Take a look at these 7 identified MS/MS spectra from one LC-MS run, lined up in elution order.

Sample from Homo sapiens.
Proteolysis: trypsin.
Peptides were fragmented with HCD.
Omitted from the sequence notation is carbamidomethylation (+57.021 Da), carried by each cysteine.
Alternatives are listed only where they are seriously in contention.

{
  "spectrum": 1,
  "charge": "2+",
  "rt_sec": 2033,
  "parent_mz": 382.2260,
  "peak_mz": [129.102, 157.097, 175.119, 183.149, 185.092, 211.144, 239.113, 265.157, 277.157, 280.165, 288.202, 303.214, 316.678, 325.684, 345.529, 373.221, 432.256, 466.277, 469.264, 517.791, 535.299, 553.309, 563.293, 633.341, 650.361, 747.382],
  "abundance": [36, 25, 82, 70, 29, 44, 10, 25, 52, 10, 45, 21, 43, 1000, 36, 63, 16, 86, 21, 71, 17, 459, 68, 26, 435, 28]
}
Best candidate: LPSYKR (confidence 99%)
Modifications: none
Explained peaks: [(325.68, "y5(2+)"), (553.31, "y4"), (650.36, "y5"), (466.28, "y3"), (175.12, "y1"), (183.15, "a2"), (373.22, "parent-H2O(2+)"), (277.16, "y4(2+)"), (211.14, "b2"), (316.68, "y5-H2O(2+)"), (185.09, "int PS"), (633.34, "y5-NH3"), (157.10, "int PS-CO"), (303.21, "y2"), (535.30, "y4-H2O"), (280.17, "b3-H2O")]

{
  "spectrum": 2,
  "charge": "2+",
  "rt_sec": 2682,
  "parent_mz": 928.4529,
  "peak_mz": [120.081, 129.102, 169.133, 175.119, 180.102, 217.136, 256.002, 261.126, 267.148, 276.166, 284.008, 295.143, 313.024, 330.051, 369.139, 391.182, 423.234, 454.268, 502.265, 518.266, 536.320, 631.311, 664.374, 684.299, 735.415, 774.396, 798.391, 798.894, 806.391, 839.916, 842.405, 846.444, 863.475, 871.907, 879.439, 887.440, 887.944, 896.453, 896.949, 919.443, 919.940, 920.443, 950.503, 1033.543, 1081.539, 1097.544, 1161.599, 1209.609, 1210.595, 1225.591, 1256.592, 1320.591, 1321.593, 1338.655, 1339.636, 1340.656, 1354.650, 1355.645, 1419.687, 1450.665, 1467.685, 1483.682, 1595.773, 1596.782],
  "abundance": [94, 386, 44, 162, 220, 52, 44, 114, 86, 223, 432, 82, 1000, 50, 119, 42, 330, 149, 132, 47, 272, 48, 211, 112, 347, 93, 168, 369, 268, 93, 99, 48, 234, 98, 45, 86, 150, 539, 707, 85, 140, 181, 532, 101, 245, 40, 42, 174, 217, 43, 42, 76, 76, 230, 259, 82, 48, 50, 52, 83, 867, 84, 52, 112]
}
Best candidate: LM(ox)KEEQMSQAQLFTR (confidence 99%)
Modifications: oxidation on M2
Explained peaks: [(1467.69, "y12"), (896.95, "parent-CH4SO(2+) iso1"), (896.45, "parent-CH4SO(2+)"), (950.50, "y8"), (735.42, "y6"), (423.23, "y3"), (536.32, "y4"), (1081.54, "y9"), (863.48, "y7"), (1338.66, "y11"), (276.17, "y2"), (664.37, "y5"), (920.44, "parent-NH3(2+) iso1"), (1209.61, "y10"), (798.39, "y13(2+)"), (175.12, "y1"), (454.27, "b4-CH4SO"), (919.94, "parent-NH3(2+)"), (261.13, "b2"), (842.41, "b7-CH4SO"), (871.91, "y14(2+)"), (120.08, "imm(F)"), (839.92, "y14-CH4SO(2+)"), (919.44, "parent-H2O(2+)"), (1450.67, "y12-NH3"), (1321.59, "b11 iso1"), (1320.59, "b11"), (1595.77, "y13"), (846.44, "y7-NH3"), (518.27, "b4"), (1256.59, "b11-CH4SO")]

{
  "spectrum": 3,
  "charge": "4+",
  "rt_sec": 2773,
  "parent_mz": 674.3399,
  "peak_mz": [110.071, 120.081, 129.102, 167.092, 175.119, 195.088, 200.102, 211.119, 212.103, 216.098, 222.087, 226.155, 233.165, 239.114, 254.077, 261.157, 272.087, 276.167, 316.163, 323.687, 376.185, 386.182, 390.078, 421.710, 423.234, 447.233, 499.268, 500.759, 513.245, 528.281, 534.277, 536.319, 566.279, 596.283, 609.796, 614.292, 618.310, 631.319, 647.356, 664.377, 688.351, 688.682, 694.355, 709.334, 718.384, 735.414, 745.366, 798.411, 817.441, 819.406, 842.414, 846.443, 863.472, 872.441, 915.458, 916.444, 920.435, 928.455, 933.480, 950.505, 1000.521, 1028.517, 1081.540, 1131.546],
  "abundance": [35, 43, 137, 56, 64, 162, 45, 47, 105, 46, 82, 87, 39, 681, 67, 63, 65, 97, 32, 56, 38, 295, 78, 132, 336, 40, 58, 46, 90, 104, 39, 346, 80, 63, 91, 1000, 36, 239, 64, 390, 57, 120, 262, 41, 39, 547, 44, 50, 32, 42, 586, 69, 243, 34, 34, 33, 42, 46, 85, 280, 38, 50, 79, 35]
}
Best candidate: THFLDPKLM(ox)KEEQMSQAQLFTR (confidence 95%)
Modifications: oxidation on M9
Explained peaks: [(614.29, "b5"), (239.11, "b2"), (735.41, "y6"), (664.38, "y5"), (536.32, "y4"), (423.23, "y3"), (386.18, "b3"), (950.51, "y8"), (694.36, "y17(3+)"), (863.47, "y7"), (276.17, "y2"), (513.25, "int HFLD"), (226.16, "int PK"), (933.48, "y8-NH3"), (1081.54, "y9"), (846.44, "y7-NH3"), (647.36, "y5-NH3"), (175.12, "y1"), (596.28, "b5-H2O"), (499.27, "b4"), (323.69, "y5-H2O(2+)"), (211.12, "a2"), (216.10, "int SQ"), (928.46, "y15(2+)"), (200.10, "int QA"), (120.08, "imm(F)"), (718.38, "y6-NH3"), (376.19, "int FLD"), (110.07, "imm(H)"), (916.44, "b15(2+)")]

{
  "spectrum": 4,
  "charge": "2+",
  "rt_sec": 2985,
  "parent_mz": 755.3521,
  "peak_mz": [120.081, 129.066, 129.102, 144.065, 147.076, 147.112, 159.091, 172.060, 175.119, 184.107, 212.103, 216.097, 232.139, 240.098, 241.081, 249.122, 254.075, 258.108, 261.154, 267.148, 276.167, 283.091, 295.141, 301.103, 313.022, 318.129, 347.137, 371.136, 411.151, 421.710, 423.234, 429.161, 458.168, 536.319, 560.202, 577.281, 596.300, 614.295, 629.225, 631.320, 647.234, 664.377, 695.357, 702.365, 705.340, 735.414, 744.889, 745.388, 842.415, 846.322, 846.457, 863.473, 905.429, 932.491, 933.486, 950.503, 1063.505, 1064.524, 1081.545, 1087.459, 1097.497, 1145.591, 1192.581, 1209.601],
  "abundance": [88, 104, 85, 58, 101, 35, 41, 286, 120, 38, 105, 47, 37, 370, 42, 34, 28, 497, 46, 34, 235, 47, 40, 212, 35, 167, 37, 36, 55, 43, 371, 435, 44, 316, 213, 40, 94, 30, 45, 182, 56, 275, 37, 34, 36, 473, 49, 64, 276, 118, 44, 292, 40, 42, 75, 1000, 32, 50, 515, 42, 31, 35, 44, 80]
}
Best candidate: (ac)-EEQMSQAQLFTR (confidence 99%)
Modifications: acetylation on the N-terminus
Explained peaks: [(950.50, "y8"), (1081.55, "y9"), (258.11, "int EQ"), (735.41, "y6"), (429.16, "b3"), (423.23, "y3"), (240.10, "int EQ-H2O"), (536.32, "y4"), (863.47, "y7"), (172.06, "b1"), (664.38, "y5"), (276.17, "y2"), (560.20, "b4"), (301.10, "b2"), (175.12, "y1"), (846.32, "b7"), (596.30, "y10-H2O(2+)"), (120.08, "imm(F)"), (1209.60, "y10"), (933.49, "y8-NH3"), (144.07, "a1"), (647.23, "b5"), (411.15, "b3-H2O"), (1064.52, "y9-NH3"), (216.10, "int SQ"), (283.09, "b2-H2O"), (629.23, "b5-H2O"), (1192.58, "y10-NH3"), (932.49, "y8-H2O"), (347.14, "int QMS"), (249.12, "int FT")]

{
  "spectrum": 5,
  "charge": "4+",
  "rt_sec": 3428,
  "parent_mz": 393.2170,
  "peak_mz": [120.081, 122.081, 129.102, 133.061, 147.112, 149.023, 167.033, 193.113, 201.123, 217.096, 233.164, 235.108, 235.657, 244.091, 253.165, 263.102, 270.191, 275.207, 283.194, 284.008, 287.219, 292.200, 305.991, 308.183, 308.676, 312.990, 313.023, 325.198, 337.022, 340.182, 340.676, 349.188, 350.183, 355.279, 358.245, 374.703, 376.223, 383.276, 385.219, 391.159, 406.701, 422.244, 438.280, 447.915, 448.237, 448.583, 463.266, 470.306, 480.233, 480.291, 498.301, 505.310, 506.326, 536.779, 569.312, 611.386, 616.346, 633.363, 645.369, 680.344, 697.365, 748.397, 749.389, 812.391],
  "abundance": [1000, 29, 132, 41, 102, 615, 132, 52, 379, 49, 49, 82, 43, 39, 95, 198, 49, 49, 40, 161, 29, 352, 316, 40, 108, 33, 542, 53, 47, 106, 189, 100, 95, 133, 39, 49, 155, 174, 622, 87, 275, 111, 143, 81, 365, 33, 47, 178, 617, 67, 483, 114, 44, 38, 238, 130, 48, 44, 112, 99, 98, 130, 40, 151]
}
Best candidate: DLRLLFDQFM(ox)KK (confidence 99%)
Modifications: oxidation on M10
Explained peaks: [(120.08, "imm(F)"), (385.22, "b3"), (480.23, "y7(2+)"), (498.30, "b4"), (201.12, "a2"), (448.24, "y7-CH4SO(2+)"), (406.70, "y6(2+)"), (569.31, "y4"), (263.10, "int FD"), (340.68, "y5-NH3(2+)"), (470.31, "a4"), (383.28, "int LRL"), (812.39, "y6"), (129.10, "y1-H2O"), (748.40, "y6-CH4SO"), (611.39, "b5"), (505.31, "y4-CH4SO"), (422.24, "y3"), (147.11, "y1"), (349.19, "y5(2+)"), (680.34, "y5-NH3"), (697.37, "y5"), (391.16, "int FDQ"), (235.11, "int FD-CO"), (447.92, "y10(3+)"), (480.29, "b4-H2O"), (193.11, "b3(2+)"), (275.21, "y2"), (374.70, "y6-CH4SO(2+)"), (270.19, "int LR"), (244.09, "int DQ"), (358.25, "y3-CH4SO"), (536.78, "y8(2+)")]

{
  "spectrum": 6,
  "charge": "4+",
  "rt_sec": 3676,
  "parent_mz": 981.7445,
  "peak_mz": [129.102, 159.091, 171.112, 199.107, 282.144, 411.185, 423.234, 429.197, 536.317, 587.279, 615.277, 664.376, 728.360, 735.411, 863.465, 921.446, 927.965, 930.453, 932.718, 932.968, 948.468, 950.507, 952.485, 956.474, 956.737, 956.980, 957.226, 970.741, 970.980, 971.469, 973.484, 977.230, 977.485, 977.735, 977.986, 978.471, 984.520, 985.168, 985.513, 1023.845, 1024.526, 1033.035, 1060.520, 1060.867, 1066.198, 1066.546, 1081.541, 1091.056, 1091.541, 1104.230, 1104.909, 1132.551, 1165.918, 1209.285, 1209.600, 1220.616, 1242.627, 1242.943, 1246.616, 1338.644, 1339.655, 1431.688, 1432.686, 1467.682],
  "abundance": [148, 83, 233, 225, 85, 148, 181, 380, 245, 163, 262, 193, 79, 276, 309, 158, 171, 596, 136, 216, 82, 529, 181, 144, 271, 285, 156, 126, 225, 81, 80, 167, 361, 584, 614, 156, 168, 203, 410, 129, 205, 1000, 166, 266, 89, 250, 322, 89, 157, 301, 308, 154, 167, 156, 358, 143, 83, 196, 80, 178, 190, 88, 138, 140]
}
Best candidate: TPTEWIQDFKTHFLDPKLMKEEQMSQAQLFTR (confidence 98%)
Modifications: none
Explained peaks: [(1033.04, "y17(2+)"), (977.99, "parent-NH3(4+) iso2"), (930.45, "b15(2+)"), (977.74, "parent-NH3(4+) iso1"), (950.51, "y8"), (429.20, "b4"), (977.49, "parent-NH3(4+)"), (1209.60, "y10"), (1081.54, "y9"), (863.47, "y7"), (735.41, "y6"), (615.28, "b5"), (536.32, "y4"), (171.11, "a2"), (199.11, "b2"), (1024.53, "y17-NH3(2+)"), (985.17, "y24(3+)"), (664.38, "y5"), (1339.66, "y22(2+)"), (423.23, "y3"), (1338.64, "y11"), (1165.92, "y28(3+)"), (977.23, "parent-H2O(4+)"), (587.28, "a5"), (921.45, "b15-H2O(2+)"), (411.19, "b4-H2O"), (956.47, "y31(4+)"), (1220.62, "y20(2+)"), (1467.68, "y12"), (1066.20, "y26(3+)"), (1091.06, "b18-NH3(2+)"), (282.14, "b3-H2O"), (1242.63, "y30(3+)"), (159.09, "imm(W)"), (948.47, "b23(3+)"), (1246.62, "b10"), (728.36, "b6")]

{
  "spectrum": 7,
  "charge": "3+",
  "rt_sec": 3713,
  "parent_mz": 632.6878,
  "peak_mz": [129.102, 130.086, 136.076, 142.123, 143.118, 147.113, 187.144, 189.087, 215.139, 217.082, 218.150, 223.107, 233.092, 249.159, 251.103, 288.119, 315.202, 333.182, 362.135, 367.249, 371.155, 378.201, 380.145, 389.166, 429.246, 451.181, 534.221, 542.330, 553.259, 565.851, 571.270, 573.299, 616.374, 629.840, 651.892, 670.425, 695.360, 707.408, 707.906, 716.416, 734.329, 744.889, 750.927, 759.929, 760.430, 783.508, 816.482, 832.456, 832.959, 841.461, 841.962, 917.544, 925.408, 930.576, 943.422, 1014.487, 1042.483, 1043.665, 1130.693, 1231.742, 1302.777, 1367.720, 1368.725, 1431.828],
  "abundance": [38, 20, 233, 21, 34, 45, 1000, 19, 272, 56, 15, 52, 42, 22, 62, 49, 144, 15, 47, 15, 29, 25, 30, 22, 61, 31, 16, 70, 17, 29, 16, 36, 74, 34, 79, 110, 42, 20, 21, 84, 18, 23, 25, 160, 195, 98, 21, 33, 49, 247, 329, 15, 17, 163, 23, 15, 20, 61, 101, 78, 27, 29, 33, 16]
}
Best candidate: TLYSEATSLFIKLNPAK (confidence 99%)
Modifications: none
Explained peaks: [(187.14, "a2"), (841.96, "y15(2+) iso1"), (215.14, "b2"), (841.46, "y15(2+)"), (136.08, "imm(Y)"), (760.43, "y14(2+) iso1"), (930.58, "y8"), (759.93, "y14(2+)"), (315.20, "y3"), (670.43, "y6"), (1130.69, "y10"), (783.51, "y7"), (716.42, "y13(2+)"), (651.89, "y12(2+)"), (1231.74, "y11"), (616.37, "y11(2+)"), (542.33, "y5"), (251.10, "int YS"), (1043.67, "y9"), (429.25, "y4"), (217.08, "int SE"), (223.11, "int YS-CO"), (832.96, "y15-H2O(2+) iso1"), (288.12, "int SEA"), (362.14, "int YSE-H2O"), (147.11, "y1"), (233.09, "int YS-H2O"), (129.10, "y1-H2O"), (832.46, "y15-H2O(2+)"), (451.18, "int YSEA"), (380.15, "int YSE"), (565.85, "y10(2+)"), (1302.78, "y12"), (378.20, "b3"), (750.93, "y14-H2O(2+)"), (389.17, "int SEAT"), (707.91, "y13-NH3(2+)"), (130.09, "y1-NH3"), (707.41, "y13-H2O(2+)"), (189.09, "int TS"), (1431.83, "y13"), (218.15, "y2")]